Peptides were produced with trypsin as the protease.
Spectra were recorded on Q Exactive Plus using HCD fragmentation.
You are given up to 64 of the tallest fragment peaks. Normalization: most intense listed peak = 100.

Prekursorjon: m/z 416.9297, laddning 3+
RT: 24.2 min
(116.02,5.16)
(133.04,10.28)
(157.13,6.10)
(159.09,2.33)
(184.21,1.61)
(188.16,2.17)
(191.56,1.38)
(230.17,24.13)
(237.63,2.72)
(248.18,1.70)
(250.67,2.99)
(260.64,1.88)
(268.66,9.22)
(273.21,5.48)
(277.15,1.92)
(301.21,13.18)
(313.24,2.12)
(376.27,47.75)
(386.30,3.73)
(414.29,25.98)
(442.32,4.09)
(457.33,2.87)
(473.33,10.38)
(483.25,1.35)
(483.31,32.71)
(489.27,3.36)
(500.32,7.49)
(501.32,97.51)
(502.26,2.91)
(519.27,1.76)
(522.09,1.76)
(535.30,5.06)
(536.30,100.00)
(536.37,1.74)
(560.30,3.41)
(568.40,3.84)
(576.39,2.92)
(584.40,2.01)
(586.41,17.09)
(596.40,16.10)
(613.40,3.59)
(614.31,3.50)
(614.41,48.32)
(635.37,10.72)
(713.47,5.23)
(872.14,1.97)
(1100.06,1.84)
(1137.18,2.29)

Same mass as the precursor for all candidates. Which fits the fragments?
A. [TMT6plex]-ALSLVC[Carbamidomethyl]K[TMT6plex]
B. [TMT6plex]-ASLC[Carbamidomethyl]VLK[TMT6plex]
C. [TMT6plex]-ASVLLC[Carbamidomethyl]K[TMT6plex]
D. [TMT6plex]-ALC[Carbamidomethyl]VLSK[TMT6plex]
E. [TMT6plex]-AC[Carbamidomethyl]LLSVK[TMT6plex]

Selected: A, [TMT6plex]-ALSLVC[Carbamidomethyl]K[TMT6plex].

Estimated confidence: 0.99
Ion assignments: C(cam) immonium (133.04), cleaved tag (230.17), y2²⁺ (268.66), a1 (273.21), b1 (301.21), y1 (376.27), a2 (386.30), b2 (414.29), a3 (473.33), b3-H2O (483.31), b3 (501.32), y2 (536.30), a4 (586.41), b4-H2O (596.40), b4 (614.41), y3 (635.37), b5 (713.47)